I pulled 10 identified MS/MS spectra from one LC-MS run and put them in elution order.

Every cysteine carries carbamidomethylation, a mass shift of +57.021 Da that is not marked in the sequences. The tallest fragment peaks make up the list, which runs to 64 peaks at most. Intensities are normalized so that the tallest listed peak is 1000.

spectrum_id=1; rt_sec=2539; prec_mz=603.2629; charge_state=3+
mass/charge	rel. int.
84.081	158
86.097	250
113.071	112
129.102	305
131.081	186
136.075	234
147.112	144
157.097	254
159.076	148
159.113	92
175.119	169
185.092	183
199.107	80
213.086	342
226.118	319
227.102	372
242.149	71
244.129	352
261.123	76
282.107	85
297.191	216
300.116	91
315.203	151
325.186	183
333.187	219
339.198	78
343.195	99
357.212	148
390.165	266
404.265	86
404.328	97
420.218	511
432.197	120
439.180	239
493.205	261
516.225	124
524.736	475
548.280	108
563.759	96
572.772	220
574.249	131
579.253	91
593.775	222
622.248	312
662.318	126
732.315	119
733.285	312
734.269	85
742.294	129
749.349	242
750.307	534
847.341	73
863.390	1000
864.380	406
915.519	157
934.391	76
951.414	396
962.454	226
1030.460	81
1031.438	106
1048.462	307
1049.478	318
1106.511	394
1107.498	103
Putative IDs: {"GTPDPEYPSDSNQSGTR": "99%"}
Calculated monoisotopic mass: 1806.7656 Da; Order taken from the database: G1-T2, P3-Y7, G15-T16
Annotated peaks:
- 131.081: a(2)+
- 136.075: imm(Y)
- 159.076: b(2)+
- 175.119: y(1)+
- 282.107: PSD-H2O internal
- 300.116: PSD internal
- 333.187: y(3)+
- 390.165: PEY internal
- 420.218: y(4)+
- 439.180: PDPE internal
- 516.225: y(10)-NH3++
- 524.736: y(10)++
- 548.280: y(5)+
- 574.249: PEYPS internal
- 662.318: y(6)+
- 742.294: b(7)-H2O+
- 749.349: y(7)+
- 847.341: y(8)-NH3+
- 864.380: y(8)+
- 934.391: y(9)-NH3+
- 951.414: y(9)+
- 1030.460: y(10)-H2O+
- 1031.438: y(10)-NH3+
- 1048.462: y(10)+
Likely also present: VGSVLQEGCEK/2 at m/z 603.30, with y(1)+ 147.112, b(2)+ 157.097, b(3)+ 244.129, b(4)+ 343.195, y(4)+ 493.205, y(5)+ 622.248, y(6)+ 750.307, y(7)+ 863.390, y(8)+ 962.454, y(10)+ 1106.511

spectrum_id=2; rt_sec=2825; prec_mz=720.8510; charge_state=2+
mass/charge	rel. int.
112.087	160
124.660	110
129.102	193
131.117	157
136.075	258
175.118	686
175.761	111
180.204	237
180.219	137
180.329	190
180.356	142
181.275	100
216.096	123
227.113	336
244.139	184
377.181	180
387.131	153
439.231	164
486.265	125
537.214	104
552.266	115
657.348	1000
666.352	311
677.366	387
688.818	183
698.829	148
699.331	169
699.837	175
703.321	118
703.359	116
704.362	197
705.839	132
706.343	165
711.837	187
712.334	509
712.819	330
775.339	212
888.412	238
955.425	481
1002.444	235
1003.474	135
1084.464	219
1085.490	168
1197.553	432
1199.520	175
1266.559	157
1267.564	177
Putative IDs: {"SRLECEINTYR": "99%"}
Calculated monoisotopic mass: 1439.6827 Da; Order taken from the database: S1-R2, C5-E6
Annotated peaks:
- 112.087: imm(R-NH3)
- 136.075: imm(Y)
- 175.118: y(1)+
- 216.096: NT internal
- 227.113: b(2)-NH3+
- 244.139: b(2)+
- 439.231: y(3)+
- 486.265: b(4)+
- 552.266: b(9)++
- 666.352: y(5)+
- 711.837: p-H2O++
- 712.334: p-NH3++
- 775.339: b(6)+
- 888.412: b(7)+
- 955.425: y(7)+
- 1084.464: y(8)+
- 1085.490: b(9)-H2O+
- 1197.553: y(9)+
- 1266.559: b(10)+
- 1267.564: b(10)+ isotope

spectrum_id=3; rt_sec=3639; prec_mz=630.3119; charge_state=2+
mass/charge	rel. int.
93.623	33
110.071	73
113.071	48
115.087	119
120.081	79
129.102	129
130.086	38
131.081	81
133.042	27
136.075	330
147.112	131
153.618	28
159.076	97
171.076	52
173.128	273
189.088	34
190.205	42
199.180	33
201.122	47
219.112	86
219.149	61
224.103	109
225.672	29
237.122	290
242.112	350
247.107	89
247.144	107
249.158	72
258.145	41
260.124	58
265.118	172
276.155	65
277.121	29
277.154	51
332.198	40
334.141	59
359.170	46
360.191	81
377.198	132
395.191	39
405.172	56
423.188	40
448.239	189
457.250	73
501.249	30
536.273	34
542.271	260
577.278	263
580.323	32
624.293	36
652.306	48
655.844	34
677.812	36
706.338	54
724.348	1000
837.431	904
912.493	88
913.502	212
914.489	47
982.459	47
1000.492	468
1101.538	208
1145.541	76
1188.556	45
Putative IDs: {"ASTYLFEATEK": "99%"}
Calculated monoisotopic mass: 1258.6081 Da; Order taken from the database: none
Annotated peaks:
- 120.081: imm(F)
- 129.102: y(1)-H2O+
- 130.086: y(1)-NH3+
- 131.081: a(2)+
- 136.075: imm(Y)
- 147.112: y(1)+
- 159.076: b(2)+
- 171.076: ST-H2O internal
- 189.088: ST internal
- 237.122: TY-CO internal
- 242.112: b(3)-H2O+
- 247.107: TY-H2O internal
- 249.158: YL-CO internal
- 258.145: y(2)-H2O+
- 260.124: b(3)+
- 265.118: TY internal
- 276.155: y(2)+
- 277.154: YL internal
- 377.198: y(3)+
- 395.191: a(4)+
- 405.172: b(4)-H2O+
- 423.188: b(4)+
- 448.239: y(4)+
- 536.273: b(5)+
- 542.271: y(9)-H2O++
- 577.278: y(5)+
- 706.338: y(6)-H2O+
- 724.348: y(6)+
- 837.431: y(7)+
- 1000.492: y(8)+
- 1101.538: y(9)+
- 1188.556: y(10)+

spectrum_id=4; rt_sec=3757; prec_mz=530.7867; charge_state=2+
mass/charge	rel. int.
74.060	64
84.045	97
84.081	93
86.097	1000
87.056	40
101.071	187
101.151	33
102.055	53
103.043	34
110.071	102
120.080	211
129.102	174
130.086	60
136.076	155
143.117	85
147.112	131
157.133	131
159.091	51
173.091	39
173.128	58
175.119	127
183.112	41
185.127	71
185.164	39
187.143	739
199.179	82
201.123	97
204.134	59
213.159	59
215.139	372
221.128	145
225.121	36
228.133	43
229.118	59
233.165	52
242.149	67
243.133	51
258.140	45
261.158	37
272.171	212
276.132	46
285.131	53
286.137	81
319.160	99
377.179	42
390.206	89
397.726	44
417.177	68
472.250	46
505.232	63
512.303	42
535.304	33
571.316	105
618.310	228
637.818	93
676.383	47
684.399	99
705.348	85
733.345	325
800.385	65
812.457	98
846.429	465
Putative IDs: {"TLLDIDNTR": "90%"}
Calculated monoisotopic mass: 1059.5560 Da; Order taken from the database: T1-L2, D4-I5, N7-T8
Annotated peaks:
- 74.060: a(1)+
- 86.097: imm(L/I)
- 87.056: imm(N)
- 175.119: y(1)+
- 187.143: a(2)+
- 201.123: LD-CO internal
- 215.139: b(2)+
- 229.118: LD internal
- 390.206: y(3)+
- 505.232: y(4)+
- 733.345: y(6)+
- 846.429: y(7)+

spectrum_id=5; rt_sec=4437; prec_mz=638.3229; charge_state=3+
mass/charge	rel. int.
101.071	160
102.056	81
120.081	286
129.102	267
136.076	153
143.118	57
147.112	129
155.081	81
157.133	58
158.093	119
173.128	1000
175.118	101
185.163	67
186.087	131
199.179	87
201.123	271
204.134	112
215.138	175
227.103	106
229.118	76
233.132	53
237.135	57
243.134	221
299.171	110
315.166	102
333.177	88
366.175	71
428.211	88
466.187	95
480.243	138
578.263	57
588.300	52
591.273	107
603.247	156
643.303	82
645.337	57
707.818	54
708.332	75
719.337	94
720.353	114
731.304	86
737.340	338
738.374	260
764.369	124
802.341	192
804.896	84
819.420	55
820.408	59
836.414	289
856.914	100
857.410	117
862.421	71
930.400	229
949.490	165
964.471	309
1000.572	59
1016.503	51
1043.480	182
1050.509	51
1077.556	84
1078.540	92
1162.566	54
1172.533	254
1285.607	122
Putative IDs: {"TVNALEIELQAQHCMR": "90%"}
Calculated monoisotopic mass: 1911.9295 Da; Order taken from the database: T1-V2, L5-E6, C14-M15
Annotated peaks:
- 101.071: imm(Q)
- 102.056: imm(E)
- 158.093: y(1)-NH3+
- 173.128: a(2)+
- 175.118: y(1)+
- 201.123: b(2)+
- 299.171: NAL internal
- 315.166: b(3)+
- 428.211: NALE internal
- 466.187: y(3)+
- 603.247: y(4)+
- 643.303: y(10)++
- 731.304: y(5)+
- 764.369: y(12)++
- 802.341: y(6)+
- 856.914: y(14)++
- 857.410: y(14)++ isotope
- 930.400: y(7)+
- 1043.480: y(8)+
- 1172.533: y(9)+
- 1285.607: y(10)+

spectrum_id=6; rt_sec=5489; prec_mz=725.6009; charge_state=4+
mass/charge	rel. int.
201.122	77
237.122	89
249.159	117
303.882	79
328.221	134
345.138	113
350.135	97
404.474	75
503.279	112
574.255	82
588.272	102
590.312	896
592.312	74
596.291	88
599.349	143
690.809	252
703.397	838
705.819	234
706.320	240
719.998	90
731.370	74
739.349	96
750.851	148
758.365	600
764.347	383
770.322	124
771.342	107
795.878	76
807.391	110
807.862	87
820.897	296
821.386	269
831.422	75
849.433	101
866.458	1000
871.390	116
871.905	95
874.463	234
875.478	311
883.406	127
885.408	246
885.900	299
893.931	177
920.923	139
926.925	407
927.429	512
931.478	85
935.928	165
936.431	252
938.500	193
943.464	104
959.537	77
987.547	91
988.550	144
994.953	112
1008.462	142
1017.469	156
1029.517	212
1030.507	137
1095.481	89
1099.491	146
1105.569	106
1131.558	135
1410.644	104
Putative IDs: {"LATDKNDPHLCDFIETYYLSEQVK": "90%"}
Calculated monoisotopic mass: 2898.3746 Da; Order taken from the database: L1-D7, P8-L10, C11-D12, E21-K24
Annotated peaks:
- 201.122: LS internal
- 345.138: SEQ internal
- 503.279: y(4)+
- 590.312: y(5)+
- 690.809: b(12)++
- 703.397: y(6)+
- 758.365: b(7)+
- 764.347: b(13)++
- 770.322: PHLCDF internal
- 820.897: b(14)++
- 849.433: y(7)-NH3+
- 866.458: y(7)+
- 885.408: b(15)++
- 926.925: b(16)-H2O++
- 927.429: b(16)-NH3++
- 935.928: b(16)++
- 936.431: b(16)++ isotope
- 1008.462: b(17)-H2O++
- 1017.469: b(17)++
- 1029.517: y(8)+
- 1105.569: b(10)+

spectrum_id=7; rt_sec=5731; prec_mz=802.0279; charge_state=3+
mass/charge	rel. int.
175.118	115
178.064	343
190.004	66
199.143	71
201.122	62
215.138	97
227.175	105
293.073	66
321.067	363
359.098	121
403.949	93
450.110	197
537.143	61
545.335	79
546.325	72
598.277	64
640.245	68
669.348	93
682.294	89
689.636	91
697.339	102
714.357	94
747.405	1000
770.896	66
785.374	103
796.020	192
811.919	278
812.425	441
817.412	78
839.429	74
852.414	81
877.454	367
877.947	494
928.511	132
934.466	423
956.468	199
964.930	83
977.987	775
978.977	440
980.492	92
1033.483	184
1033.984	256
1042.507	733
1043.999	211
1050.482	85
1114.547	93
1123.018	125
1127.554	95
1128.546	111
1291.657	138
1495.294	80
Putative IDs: {"CCESNMEPLFEGYIETLRR": "90%"}
Calculated monoisotopic mass: 2403.0657 Da; Order taken from the database: P8-R18
Annotated peaks:
- 175.118: y(1)+
- 215.138: TL internal
- 293.073: a(2)+
- 321.067: b(2)+
- 450.110: b(3)+
- 537.143: b(4)+
- 747.405: y(12)++
- 796.020: p-H2O+++
- 811.919: y(13)++
- 812.425: y(13)++ isotope
- 877.454: y(14)++
- 934.466: y(15)++
- 977.987: y(16)++
- 1033.984: y(17)-NH3++
- 1042.507: y(17)++

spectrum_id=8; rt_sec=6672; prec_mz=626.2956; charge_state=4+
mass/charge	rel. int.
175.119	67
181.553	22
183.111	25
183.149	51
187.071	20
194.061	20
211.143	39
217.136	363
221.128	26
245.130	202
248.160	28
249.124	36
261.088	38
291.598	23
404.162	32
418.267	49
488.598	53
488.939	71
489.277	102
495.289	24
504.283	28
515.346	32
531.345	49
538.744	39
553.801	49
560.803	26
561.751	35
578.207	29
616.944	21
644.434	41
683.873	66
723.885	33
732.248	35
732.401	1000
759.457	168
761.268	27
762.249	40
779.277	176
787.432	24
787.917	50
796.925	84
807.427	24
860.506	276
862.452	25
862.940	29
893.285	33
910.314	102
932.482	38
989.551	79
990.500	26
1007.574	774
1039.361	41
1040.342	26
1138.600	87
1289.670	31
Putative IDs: {"KCCESNMEPLFEGYIEALRR": "90%"}
Calculated monoisotopic mass: 2501.1501 Da; Order taken from the database: K1-E4, S5-N6, L10-F11, G13-E16, A17-R19
Annotated peaks:
- 175.119: y(1)+
- 183.149: PL-CO internal
- 187.071: EG internal
- 211.143: PL internal
- 261.088: ME internal
- 488.598: y(12)+++
- 489.277: y(8)++
- 515.346: y(4)+
- 553.801: y(9)++
- 578.207: b(4)+
- 683.873: y(11)++
- 723.885: y(12)-NH3++
- 732.401: y(12)++
- 761.268: b(6)-H2O+
- 762.249: b(6)-NH3+
- 779.277: b(6)+
- 787.917: y(13)-H2O++
- 796.925: y(13)++
- 862.452: y(14)++
- 893.285: b(7)-NH3+
- 910.314: b(7)+
- 1039.361: b(8)+

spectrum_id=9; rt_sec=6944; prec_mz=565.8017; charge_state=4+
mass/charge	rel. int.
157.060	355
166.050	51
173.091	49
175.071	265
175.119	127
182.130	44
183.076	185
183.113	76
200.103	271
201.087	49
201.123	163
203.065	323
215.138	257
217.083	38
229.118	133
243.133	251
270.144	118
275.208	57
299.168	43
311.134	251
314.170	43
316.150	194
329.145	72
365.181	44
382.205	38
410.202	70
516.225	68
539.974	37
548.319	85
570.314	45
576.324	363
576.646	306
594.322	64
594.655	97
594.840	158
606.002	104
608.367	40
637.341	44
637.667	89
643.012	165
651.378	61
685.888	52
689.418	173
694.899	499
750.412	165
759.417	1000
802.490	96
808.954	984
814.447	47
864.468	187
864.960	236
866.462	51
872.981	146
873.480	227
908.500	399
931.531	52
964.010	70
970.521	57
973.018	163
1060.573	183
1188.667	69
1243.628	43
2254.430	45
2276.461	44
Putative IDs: {"SDLEAQVESLKEELLCLKR": "99%"}
Calculated monoisotopic mass: 2259.1780 Da; Order taken from the database: S1-D2, C16-K18
Annotated peaks:
- 173.091: EA-CO internal
- 175.071: a(2)+
- 175.119: y(1)+
- 183.076: EA-H2O internal
- 183.113: SL-H2O internal
- 200.103: AQ internal
- 201.087: EA internal
- 201.123: SL internal
- 203.065: b(2)+
- 215.138: LE-CO internal
- 217.083: ES internal
- 229.118: DL internal
- 243.133: LE internal
- 299.168: AQV internal
- 311.134: EAQ-H2O internal
- 314.170: LEA internal
- 316.150: b(3)+
- 329.145: EAQ internal
- 516.225: b(5)+
- 576.324: y(4)+
- 594.840: y(9)++
- 606.002: y(15)+++
- 651.378: y(10)++
- 685.888: y(11)-H2O++
- 689.418: y(5)+
- 694.899: y(11)++
- 750.412: y(12)-H2O++
- 759.417: y(12)++
- 802.490: y(6)+
- 808.954: y(13)++
- 864.468: y(14)-NH3++
- 872.981: y(14)++
- 873.480: y(14)++ isotope
- 908.500: y(15)++
- 931.531: y(7)+
- 964.010: y(16)-H2O++
- 973.018: y(16)++
- 1060.573: y(8)+
- 1188.667: y(9)+

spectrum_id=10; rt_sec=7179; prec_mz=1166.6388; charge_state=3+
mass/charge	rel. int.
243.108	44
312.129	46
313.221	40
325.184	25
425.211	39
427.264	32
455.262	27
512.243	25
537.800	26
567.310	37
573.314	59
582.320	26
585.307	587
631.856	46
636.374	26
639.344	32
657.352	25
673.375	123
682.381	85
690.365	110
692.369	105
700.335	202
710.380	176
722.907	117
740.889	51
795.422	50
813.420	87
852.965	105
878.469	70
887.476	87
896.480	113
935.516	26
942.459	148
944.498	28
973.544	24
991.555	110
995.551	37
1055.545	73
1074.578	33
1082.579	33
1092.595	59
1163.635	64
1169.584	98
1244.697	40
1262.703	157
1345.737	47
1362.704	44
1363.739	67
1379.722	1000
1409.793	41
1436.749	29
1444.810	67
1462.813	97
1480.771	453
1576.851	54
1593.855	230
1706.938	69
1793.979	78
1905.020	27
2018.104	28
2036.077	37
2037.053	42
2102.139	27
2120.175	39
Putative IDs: {"IGGIGGPSAPAITAVTVNQSLLTPLNLEIDPNAQR": "99%"}
Calculated monoisotopic mass: 3496.8889 Da; Order taken from the database: I1-G6, P7-S8, P10-A11, P24-L25, P31-R35
Annotated peaks:
- 243.108: NQ internal
- 325.184: PLN internal
- 427.264: a(6)+
- 455.262: b(6)+
- 567.310: PLNLE internal
- 585.307: y(5)+
- 639.344: b(8)+
- 682.381: a(9)+
- 690.365: y(12)++
- 692.369: b(9)-H2O+
- 700.335: y(6)+
- 710.380: b(9)+
- 740.889: y(13)++
- 813.420: y(7)+
- 878.469: b(11)+
- 942.459: y(8)+
- 973.544: b(12)-H2O+
- 991.555: b(12)+
- 1055.545: y(9)+
- 1074.578: b(13)-H2O+
- 1092.595: b(13)+
- 1163.635: b(14)+
- 1169.584: y(10)+
- 1244.697: b(15)-H2O+
- 1262.703: b(15)+
- 1345.737: b(16)-H2O+
- 1362.704: y(12)-NH3+
- 1363.739: b(16)+
- 1379.722: y(12)+
- 1444.810: b(17)-H2O+
- 1462.813: b(17)+
- 1480.771: y(13)+
- 1576.851: b(18)+
- 1593.855: y(14)+
- 1706.938: y(15)+
- 1793.979: y(16)+
- 1905.020: b(21)+
- 2018.104: b(22)+
- 2036.077: y(18)+
- 2102.139: b(23)-NH3+

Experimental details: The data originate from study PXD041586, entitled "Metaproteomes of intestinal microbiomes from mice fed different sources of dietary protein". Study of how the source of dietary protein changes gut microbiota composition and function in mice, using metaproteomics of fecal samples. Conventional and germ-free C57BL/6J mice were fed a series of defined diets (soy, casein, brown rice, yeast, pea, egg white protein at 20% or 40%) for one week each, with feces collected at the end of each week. Enzyme: trypsin. Spectra were recorded on Q Exactive HF using HCD fragmentation.